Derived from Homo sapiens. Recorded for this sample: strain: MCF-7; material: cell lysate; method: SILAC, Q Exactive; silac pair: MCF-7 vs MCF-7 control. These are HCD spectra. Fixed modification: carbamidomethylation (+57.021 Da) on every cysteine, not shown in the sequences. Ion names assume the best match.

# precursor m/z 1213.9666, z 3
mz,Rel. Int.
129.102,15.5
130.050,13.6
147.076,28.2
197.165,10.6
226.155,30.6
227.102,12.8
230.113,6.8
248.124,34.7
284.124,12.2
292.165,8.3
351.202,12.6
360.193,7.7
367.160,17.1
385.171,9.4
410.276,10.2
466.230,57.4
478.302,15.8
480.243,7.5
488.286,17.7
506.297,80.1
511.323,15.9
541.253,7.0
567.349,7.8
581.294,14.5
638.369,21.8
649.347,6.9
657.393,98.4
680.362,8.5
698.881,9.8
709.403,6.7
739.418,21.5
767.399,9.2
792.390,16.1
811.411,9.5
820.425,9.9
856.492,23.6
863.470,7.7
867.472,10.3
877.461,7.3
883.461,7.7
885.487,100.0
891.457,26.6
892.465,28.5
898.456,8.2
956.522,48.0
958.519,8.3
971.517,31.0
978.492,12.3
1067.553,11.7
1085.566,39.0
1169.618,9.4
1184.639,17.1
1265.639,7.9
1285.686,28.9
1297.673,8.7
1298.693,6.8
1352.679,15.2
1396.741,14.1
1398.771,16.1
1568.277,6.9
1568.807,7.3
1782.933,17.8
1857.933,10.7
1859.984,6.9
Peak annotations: {"y1-17": 130.050, "y1": 147.076, "int. PK": 226.155, "int. PE": 227.102, "y2-18": 230.113, "y2": 248.124, "int. PEG": 284.124, "b2": 292.165, "int. PPGV": 351.202, "int. PEGT": 385.171, "int. PKLA": 410.276, "int. PPGVD": 466.230, "a4": 478.302, "b4-18": 488.286, "b4": 506.297, "int. PKLAT": 511.323, "int. PMPKLA": 638.369, "b12(2+)": 649.347, "y6": 657.393, "b13(2+)": 698.881, "b7-18": 739.418, "b16-18(2+)": 820.425, "b8": 856.492, "y8-18": 867.472, "b17-17(2+)": 877.461, "y17-17(2+)": 883.461, "y8": 885.487, "y9": 956.522, "b9": 971.517, "y10-18": 1067.553, "y10": 1085.566, "b11": 1169.618, "y11": 1184.639, "y12": 1285.686, "b12": 1297.673, "b13": 1396.741, "y13": 1398.771, "y17": 1782.933}
Peptide call: KYTLPPGVDPTQVSSSLSPEGTLTVEAPMPKLATQ, 99%
Modified residues: none
Molecular formula: C161H263N39O54S
Error: +0.7 ppm
Matched intensity: 76%
Bonds covered: 17 of 34
From protein: Heat shock protein beta-1 (HSPB1, P04792)
Species: Homo sapiens